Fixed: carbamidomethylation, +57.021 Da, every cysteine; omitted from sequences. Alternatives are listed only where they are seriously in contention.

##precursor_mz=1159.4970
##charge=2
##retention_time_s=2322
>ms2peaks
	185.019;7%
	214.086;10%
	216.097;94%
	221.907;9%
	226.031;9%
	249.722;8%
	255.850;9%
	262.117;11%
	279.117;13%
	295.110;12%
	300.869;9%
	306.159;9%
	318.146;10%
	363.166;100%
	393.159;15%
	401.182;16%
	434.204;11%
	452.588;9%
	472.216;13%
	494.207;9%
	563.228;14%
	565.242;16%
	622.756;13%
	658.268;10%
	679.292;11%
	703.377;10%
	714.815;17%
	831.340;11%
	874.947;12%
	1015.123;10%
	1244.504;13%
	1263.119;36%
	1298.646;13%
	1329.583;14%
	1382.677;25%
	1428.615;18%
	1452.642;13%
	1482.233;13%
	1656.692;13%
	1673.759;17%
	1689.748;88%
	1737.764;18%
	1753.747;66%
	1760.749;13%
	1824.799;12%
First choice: TNFMAPGM(+15.99)EEDRPM(+15.99)GQIAYGA
Assignment confidence: probable, 90%
Modified residues: oxidation on M8 and oxidation on M14 | Molecular formula: C97H148N26O34S3 | Calculated mass: 2316.9813 Da | Mass error: -0.8 ppm | Intensity explained: 51% | Bonds covered: 6 of 20 | Organism: Chaetomium thermophilum
Peak annotations:
363.17 → b3+
216.10 → b2+
1689.75 → y16-CH4SO+
1753.75 → y16+
1428.62 → b13-CH4SO+
565.24 → b5+
393.16 → NFM internal
1656.69 → y15+
1452.64 → y13+
1824.80 → y17+
494.21 → b4+

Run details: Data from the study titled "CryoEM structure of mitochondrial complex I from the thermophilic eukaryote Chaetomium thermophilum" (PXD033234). Derived from Thermochaetoides thermophila. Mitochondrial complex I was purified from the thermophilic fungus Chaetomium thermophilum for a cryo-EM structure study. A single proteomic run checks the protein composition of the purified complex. Purified complex I reduced with TCEP, alkylated with IAA, digested on S-Trap, C18 desalted; nanoLC on 50 cm C18 column, 45 min gradient, Orbitrap Fusion Lumos data-dependent HCD. The sample: material: purified mitochondrial complex I. The proteins were cleaved with trypsin. Instrument used: Orbitrap Fusion Lumos. Fragmentation used: HCD.